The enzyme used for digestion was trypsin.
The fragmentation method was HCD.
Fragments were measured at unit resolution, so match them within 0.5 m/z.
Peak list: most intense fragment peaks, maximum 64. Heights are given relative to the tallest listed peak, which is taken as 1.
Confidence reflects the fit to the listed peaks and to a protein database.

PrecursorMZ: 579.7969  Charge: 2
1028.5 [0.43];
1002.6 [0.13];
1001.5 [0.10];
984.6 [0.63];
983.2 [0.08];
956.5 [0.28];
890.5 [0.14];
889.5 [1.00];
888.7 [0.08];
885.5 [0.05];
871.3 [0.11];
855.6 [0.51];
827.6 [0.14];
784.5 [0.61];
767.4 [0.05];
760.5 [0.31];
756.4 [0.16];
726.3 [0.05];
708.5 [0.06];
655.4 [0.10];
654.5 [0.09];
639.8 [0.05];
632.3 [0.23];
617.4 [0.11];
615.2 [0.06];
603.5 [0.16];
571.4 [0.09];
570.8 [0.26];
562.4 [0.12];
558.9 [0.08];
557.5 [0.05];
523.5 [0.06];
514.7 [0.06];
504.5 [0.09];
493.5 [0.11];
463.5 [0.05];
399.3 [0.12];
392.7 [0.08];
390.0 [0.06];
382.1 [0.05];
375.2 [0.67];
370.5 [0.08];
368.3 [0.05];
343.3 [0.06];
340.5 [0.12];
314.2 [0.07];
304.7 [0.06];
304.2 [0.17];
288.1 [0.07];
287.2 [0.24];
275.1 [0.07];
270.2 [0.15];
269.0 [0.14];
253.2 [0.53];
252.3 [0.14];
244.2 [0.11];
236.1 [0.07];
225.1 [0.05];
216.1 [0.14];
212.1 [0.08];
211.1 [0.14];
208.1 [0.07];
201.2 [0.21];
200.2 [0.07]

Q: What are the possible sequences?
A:
1. LREQQEAER, 0.99

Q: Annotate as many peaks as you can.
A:
m/z 252.3: b2-H2O
m/z 270.2: b2
m/z 287.2: y2-NH3
m/z 304.2: y2
m/z 375.2: y3
m/z 382.1: b3-NH3
m/z 399.3: b3
m/z 504.5: y4
m/z 523.5: y8++
m/z 570.8: prec-H2O++
m/z 615.2: y5-NH3
m/z 632.3: y5
m/z 655.4: b5
m/z 760.5: y6
m/z 767.4: b6-NH3
m/z 784.5: b6
m/z 855.6: b7
m/z 889.5: y7
m/z 890.5: y7 13C
m/z 984.6: b8